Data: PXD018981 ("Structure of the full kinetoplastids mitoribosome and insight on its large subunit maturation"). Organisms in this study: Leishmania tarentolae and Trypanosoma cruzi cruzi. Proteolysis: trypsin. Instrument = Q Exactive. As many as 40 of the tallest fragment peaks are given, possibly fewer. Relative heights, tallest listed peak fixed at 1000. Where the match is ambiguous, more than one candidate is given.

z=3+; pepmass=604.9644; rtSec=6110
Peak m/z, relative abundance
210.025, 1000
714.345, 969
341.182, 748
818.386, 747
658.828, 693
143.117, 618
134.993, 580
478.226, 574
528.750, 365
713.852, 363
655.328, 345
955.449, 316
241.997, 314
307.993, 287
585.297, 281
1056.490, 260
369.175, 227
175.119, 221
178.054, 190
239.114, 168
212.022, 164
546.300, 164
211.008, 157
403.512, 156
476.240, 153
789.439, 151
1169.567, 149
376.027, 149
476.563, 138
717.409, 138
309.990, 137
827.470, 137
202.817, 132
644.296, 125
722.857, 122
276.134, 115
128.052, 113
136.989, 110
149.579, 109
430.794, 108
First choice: [Gln->pyro-Glu]-QSGIQFLTHYNTHQR
Confidence in the match: 99%
Not ruled out: n/a
Molecular formula: C80H117N25O24; Mass error: +0.6 ppm; Bond coverage: 8 of 14; Residues the ladder does not order: Q1-I4, N11-Q14
Fragment assignments: 175.12 is y1 | 655.33 is y5 | 818.39 is y6 | 955.45 is y7 | 478.23 is y7 2+ | 1056.49 is y8 | 528.75 is y8 2+ | 1169.57 is y9 | 585.30 is y9 2+ | 658.83 is y10 2+ | 722.86 is y11 2+ | 369.18 is b4 | 644.30 is b6 | 713.85 is y11-H2O 2+ | 714.35 is y11-NH3 2+ | 341.18 is a4 | 239.11 is TH internal | 276.13 is QF internal